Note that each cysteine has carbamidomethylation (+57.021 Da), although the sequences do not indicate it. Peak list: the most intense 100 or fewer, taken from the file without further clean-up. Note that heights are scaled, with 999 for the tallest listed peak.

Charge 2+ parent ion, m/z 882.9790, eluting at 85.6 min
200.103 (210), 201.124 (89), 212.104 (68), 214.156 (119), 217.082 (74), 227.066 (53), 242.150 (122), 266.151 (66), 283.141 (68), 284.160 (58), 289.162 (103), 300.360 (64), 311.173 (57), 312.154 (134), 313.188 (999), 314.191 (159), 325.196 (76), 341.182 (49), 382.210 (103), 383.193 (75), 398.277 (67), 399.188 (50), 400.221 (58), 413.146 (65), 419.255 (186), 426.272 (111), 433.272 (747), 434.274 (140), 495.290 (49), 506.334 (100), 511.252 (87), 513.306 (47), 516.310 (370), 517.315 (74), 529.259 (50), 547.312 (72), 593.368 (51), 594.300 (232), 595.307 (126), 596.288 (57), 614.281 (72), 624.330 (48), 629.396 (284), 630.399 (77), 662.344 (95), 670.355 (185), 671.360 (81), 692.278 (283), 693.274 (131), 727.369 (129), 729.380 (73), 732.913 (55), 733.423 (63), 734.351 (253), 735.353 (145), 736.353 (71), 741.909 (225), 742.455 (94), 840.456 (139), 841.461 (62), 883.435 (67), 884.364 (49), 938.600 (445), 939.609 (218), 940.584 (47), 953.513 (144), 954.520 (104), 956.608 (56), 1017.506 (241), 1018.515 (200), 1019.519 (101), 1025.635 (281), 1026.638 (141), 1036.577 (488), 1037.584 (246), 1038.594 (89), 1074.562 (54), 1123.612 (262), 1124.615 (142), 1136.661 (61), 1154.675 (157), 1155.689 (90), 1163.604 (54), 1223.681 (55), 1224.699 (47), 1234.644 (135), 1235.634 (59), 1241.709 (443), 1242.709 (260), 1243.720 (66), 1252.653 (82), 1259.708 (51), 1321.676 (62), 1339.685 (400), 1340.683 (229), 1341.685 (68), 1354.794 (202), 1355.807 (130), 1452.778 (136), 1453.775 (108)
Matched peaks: 433.272 is y4, 614.281 is y5, 727.369 is y6, 840.456 is y7, 1036.577 is y9, 1123.612 is y10, 1252.653 is y11, 1339.685 is y12, 1452.778 is y13, 313.188 is b3, 426.272 is b4, 513.306 is b5, 729.380 is b7, 516.310 is y5-H3PO4, 629.396 is y6-H3PO4, 938.600 is y9-H3PO4, 1025.635 is y10-H3PO4, 1154.675 is y11-H3PO4, 1234.644 is y11-H2O, 1241.709 is y12-H3PO4, 1321.676 is y12-H2O, 1354.794 is y13-H3PO4, 495.290 is b5-H2O, 624.330 is b6-H2O, 398.277 is a4, 200.103 is int. AQ, 201.124 is int. LS, 212.104 is int. PN, 214.156 is int. QL-CO, 217.082 is int. SE, 242.150 is int. QL, 266.151 is int. SPV-H2O, 283.141 is int. PNA, 284.160 is int. SPV, 400.221 is int. AQLS, 314.191 is b3 13C, 434.274 is y4 13C, 517.315 is y5-H3PO4 13C, 630.399 is y6-H3PO4 13C, 841.461 is y7 13C, 939.609 is y9-H3PO4 13C, 1026.638 is y10-H3PO4 13C, 1037.584 is y9 13C, 1038.594 is y9 13C2, 1124.615 is y10 13C, 1242.709 is y12-H3PO4 13C, 1243.720 is y12-H3PO4 13C2, 1340.683 is y12 13C, 1341.685 is y12 13C2, 1355.807 is y13-H3PO4 13C, 1453.775 is y13 13C
First choice: IAQLSESPVILT(+79.97)PNAK(+4.03), almost certain, 99%
PTMs: phosphorylation on T12 and a SILAC label on K16
Monoisotopic mass: 1763.9372 Da
Matched intensity: 65%
Backbone bonds with an ion: 9 of 15
Protein: Rho GTPase-activating protein 11A (ARHGAP11A, Q6P4F7)

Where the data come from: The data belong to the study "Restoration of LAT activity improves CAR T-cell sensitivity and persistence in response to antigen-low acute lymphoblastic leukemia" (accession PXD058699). The sample originates from Homo sapiens. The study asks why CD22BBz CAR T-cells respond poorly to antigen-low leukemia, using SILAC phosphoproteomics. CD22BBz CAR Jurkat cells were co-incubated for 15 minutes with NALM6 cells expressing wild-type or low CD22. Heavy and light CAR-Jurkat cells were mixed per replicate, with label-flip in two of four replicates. Sample details: strain: Jurkat (CD22BBz CAR clone) co-incubated with NALM6; material: cells; time: 15 min co-incubation; extract: phosphopeptides (TiO2 and Fe-NTA enrichment); fraction: high pH fraction 6. Protease: trypsin. Instrument: Q Exactive HF-X; fragmentation: HCD.